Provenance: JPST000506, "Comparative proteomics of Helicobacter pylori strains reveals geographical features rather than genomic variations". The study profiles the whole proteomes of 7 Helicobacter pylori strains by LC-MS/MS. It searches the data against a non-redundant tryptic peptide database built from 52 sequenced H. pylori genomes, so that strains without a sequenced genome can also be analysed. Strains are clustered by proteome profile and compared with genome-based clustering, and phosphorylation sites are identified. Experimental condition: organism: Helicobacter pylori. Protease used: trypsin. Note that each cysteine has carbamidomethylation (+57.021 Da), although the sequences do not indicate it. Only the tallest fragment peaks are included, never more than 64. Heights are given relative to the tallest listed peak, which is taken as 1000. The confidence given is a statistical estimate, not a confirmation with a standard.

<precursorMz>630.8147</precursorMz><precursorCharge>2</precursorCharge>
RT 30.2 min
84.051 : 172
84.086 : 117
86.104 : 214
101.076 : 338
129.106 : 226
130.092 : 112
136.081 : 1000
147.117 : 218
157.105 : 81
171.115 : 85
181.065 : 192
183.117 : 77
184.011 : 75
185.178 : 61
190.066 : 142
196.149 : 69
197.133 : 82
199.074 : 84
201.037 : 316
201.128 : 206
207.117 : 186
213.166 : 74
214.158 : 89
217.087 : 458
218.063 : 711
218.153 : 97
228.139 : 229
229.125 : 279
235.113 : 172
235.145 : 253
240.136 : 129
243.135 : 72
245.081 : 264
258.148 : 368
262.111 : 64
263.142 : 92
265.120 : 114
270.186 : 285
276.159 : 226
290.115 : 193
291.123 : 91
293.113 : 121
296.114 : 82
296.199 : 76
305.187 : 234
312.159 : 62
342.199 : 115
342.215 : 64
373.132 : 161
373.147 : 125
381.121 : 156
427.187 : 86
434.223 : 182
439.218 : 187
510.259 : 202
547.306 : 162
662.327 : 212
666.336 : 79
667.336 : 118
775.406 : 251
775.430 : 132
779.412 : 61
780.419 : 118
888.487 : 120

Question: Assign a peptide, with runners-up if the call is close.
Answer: DEQIIDLESAK [confident, 99%]

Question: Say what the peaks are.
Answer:
y1-18: 129.106
y1: 147.117
y2-17: 201.128
a2: 217.087
y2: 218.153
b2: 245.081
y3: 305.187
IID internal: 342.199
b3: 373.132
y4: 434.223
y5: 547.306
y6: 662.327
y7: 775.430
y8: 888.487

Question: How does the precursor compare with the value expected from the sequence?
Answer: The m/z should be 630.8195 in theory, so the error is -7.7 ppm.